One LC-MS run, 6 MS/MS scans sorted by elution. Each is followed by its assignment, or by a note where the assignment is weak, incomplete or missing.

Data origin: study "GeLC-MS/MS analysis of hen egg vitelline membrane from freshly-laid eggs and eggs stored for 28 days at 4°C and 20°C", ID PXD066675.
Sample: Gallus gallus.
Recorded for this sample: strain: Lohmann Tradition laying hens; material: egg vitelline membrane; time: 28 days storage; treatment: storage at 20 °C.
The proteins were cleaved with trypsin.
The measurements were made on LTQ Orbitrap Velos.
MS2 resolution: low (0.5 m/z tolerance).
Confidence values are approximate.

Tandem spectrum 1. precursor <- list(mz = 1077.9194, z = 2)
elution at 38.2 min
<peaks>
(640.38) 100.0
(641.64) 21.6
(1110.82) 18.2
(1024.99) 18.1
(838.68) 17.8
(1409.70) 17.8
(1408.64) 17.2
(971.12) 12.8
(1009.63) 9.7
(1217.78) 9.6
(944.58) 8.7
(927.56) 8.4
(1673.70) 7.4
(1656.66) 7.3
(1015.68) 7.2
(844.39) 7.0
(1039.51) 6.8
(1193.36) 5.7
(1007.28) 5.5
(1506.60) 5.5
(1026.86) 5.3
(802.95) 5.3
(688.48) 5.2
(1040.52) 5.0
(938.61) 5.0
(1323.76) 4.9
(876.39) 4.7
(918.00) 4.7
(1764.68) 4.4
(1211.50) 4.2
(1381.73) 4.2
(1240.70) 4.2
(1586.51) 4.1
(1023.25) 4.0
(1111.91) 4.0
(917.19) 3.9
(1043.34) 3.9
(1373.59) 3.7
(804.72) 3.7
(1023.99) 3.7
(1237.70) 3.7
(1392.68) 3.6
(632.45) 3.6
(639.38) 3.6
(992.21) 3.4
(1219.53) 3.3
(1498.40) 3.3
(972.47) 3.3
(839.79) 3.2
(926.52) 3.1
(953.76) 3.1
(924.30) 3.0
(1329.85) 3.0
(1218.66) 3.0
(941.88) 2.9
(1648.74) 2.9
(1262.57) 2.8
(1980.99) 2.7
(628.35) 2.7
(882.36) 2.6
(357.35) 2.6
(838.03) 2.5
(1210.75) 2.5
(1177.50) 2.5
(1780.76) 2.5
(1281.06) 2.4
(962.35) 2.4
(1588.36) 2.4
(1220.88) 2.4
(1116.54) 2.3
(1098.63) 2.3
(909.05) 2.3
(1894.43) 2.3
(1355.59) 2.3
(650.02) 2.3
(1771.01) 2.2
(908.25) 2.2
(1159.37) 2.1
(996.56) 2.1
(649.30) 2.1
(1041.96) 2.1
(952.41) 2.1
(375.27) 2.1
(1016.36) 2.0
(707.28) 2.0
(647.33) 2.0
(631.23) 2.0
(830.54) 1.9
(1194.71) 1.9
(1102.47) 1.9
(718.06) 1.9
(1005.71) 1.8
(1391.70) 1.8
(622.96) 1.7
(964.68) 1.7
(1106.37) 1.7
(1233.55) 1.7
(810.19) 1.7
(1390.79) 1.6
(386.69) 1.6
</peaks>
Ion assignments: nothing assigned
Candidates: no confident match

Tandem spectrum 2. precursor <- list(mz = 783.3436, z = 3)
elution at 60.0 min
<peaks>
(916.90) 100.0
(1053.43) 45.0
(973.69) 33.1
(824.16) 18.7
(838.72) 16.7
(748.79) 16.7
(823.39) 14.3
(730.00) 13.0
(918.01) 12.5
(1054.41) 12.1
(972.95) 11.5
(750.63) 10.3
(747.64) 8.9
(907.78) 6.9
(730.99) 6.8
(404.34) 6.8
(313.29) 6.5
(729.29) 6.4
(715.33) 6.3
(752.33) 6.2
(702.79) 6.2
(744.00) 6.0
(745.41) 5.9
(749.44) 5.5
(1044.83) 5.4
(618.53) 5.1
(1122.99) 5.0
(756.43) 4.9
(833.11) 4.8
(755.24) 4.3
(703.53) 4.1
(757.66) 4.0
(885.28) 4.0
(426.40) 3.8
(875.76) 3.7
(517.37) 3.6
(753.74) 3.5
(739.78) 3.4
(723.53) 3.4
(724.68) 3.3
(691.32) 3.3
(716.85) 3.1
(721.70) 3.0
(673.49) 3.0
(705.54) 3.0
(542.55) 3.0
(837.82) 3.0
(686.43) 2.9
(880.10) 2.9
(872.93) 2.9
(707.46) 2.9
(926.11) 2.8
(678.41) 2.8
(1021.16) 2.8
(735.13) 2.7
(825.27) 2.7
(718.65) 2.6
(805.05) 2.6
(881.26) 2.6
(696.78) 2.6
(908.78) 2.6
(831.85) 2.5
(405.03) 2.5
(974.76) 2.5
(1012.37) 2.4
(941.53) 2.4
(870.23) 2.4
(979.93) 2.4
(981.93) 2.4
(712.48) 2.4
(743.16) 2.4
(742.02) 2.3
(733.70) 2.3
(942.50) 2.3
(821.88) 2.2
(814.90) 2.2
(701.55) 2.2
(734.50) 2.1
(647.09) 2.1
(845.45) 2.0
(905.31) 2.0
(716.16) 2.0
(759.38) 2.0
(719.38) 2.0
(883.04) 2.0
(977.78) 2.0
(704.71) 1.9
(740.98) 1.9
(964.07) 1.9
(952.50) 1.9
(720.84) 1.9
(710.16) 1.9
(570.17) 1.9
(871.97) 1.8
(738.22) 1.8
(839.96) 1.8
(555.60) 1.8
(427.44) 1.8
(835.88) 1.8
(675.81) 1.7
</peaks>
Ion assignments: nothing assigned
Candidates: no reliable match

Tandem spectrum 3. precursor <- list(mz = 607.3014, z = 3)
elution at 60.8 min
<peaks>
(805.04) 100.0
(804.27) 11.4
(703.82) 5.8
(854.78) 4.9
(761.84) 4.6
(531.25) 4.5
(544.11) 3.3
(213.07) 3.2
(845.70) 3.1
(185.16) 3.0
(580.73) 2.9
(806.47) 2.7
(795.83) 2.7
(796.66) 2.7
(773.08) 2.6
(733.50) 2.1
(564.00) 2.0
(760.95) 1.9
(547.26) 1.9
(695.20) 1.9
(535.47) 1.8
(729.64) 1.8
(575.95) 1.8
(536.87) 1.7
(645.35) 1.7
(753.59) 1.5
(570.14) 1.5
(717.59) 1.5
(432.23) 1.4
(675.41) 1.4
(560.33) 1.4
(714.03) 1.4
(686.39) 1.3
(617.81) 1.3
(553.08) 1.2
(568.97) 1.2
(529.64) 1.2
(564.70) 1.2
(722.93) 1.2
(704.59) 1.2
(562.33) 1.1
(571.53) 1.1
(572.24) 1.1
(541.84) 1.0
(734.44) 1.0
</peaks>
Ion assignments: 531.25 is y4, 544.11 is b11(2+), 733.50 is y5, 734.44 is y5+i, 804.27 is y6
Candidates:
* KIVSDGNGMNAW(+15.99)VAWR	less likely, 35%

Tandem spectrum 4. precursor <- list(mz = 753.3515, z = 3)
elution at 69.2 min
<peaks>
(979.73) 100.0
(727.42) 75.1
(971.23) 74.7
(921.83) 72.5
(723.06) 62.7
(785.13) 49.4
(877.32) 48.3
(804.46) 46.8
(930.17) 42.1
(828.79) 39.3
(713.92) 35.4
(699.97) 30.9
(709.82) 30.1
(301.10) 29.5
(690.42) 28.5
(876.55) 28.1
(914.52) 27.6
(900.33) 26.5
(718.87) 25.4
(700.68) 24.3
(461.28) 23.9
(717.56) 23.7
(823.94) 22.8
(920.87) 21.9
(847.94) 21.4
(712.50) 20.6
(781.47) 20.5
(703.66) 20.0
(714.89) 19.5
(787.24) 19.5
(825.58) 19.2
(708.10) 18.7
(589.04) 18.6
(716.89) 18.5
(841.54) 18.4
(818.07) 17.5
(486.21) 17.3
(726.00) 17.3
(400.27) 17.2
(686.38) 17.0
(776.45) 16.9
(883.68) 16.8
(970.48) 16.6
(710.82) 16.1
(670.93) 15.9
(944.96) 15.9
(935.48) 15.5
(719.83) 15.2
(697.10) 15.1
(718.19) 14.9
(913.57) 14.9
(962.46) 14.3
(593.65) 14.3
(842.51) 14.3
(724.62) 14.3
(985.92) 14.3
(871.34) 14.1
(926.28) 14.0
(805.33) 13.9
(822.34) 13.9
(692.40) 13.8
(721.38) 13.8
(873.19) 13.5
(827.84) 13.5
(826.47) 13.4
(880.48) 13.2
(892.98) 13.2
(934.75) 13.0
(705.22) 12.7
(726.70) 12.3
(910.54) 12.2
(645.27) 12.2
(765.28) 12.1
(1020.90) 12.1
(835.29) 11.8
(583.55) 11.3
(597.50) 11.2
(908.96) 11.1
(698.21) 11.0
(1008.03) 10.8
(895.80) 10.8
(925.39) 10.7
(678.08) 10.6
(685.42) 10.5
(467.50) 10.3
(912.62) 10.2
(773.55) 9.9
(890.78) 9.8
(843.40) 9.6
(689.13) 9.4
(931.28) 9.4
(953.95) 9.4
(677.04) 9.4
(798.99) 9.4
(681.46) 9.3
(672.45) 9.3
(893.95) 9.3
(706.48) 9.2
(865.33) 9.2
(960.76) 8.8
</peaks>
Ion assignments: 301.10 is b2, 400.27 is b3, 461.28 is y4, 597.50 is b10(2+), 690.42 is y6, 785.13 is b13(2+), 804.46 is y7, 805.33 is y7+i, 930.17 is y16(2+), 979.73 is y17(2+)
Candidates:
* NWVC(+57.02)AAKFESNFNTQATNR	almost certain, 99%
Precursor error: -0.3 ppm; Bond coverage: 6 of 18; Source protein: Lysozyme C (LYZ, P00698); Position in protein: 45-63; Taxon: Gallus gallus; Peptide ends: one end was not made by the enzyme

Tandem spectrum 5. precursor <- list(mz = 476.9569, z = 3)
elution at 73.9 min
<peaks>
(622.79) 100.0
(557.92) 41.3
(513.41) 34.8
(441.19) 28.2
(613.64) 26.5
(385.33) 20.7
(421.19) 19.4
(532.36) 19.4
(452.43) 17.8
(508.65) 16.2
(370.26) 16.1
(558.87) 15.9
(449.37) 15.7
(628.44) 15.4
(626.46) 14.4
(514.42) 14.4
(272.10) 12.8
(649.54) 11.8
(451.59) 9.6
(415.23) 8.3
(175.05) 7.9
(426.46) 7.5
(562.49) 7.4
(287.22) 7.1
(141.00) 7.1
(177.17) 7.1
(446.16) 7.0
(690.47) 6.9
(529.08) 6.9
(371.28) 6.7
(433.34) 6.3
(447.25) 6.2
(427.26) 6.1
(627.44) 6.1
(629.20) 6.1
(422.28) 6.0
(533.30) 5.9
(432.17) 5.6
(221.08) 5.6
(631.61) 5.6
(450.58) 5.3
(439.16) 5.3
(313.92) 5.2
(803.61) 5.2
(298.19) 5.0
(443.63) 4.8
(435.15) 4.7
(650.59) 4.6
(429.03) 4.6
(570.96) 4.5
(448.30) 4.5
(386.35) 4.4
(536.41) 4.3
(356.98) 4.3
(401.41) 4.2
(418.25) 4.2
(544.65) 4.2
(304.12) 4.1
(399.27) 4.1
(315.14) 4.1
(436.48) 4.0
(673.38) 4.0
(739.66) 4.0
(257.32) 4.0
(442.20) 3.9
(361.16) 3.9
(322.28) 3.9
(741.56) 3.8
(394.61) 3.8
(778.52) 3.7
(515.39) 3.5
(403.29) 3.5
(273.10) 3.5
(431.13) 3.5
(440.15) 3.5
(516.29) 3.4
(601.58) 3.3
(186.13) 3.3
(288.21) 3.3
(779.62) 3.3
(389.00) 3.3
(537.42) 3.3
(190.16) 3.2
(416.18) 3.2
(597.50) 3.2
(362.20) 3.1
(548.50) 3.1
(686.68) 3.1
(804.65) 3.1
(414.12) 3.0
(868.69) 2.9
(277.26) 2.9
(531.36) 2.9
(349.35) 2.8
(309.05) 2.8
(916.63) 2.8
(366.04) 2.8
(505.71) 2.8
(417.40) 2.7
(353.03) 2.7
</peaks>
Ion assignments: 175.05 is y1, 272.10 is y2, 287.22 is a2, 370.26 is y6(2+), 385.33 is y3, 415.23 is y10(3+), 508.65 is y8(2+), 513.41 is y4, 514.42 is y4+i, 557.92 is y9(2+), 613.64 is y10-H2O(2+), 622.79 is y10(2+), 626.46 is y5, 627.44 is y5+i, 690.47 is b5, 916.63 is b7
Candidates:
* K(+57.02)EVFELLKIPR	about even, 45%
* (+57.02)-KEVFELLKIPR	about even, 40%

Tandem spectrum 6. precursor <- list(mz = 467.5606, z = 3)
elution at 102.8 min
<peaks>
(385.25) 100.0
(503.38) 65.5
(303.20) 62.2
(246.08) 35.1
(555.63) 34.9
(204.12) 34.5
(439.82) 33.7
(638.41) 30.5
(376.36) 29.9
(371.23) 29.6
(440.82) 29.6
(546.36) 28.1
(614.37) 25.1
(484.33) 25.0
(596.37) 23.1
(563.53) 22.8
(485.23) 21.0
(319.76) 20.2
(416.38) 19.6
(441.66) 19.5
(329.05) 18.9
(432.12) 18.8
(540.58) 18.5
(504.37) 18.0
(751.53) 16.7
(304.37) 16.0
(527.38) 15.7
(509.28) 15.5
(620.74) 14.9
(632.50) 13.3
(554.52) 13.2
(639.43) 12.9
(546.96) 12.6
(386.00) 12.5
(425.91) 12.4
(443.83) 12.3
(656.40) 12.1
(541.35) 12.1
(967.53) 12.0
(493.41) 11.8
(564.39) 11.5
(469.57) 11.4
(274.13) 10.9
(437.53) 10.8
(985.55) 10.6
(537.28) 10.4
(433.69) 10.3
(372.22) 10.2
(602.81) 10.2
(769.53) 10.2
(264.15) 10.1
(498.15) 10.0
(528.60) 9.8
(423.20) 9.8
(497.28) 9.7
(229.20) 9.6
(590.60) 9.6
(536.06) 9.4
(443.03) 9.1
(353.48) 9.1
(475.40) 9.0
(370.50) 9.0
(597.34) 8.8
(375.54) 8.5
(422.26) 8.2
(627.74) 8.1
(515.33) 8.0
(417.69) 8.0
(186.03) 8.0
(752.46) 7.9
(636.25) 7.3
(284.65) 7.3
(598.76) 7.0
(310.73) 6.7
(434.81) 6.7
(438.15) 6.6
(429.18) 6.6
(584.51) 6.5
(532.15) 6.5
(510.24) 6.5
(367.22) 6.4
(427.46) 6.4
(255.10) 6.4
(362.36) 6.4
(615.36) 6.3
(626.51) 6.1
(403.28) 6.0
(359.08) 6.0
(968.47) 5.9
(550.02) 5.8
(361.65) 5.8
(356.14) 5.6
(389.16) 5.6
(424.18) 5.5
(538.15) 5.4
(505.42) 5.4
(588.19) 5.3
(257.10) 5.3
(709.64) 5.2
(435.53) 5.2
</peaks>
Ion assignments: 204.12 is y2, 246.08 is a2, 274.13 is b2, 303.20 is y3, 371.23 is b3-H2O, 372.22 is b3-H2O+i, 385.25 is y7(2+), 389.16 is b3, 416.38 is y4, 493.41 is b9(2+), 503.38 is y5, 504.37 is y5+i, 627.74 is b12(2+), 656.40 is y6, 769.53 is y7, 985.55 is b9
Candidates:
* C(+57.02)LDGSVIESLVGK with an aluminium ion in place of three protons (+23.958 Da) (unlocalised)	highly likely, 90%
Source protein: Vitelline membrane outer layer protein 1 (VMO1, P41366); Position in protein: 77-89; Taxon: Gallus gallus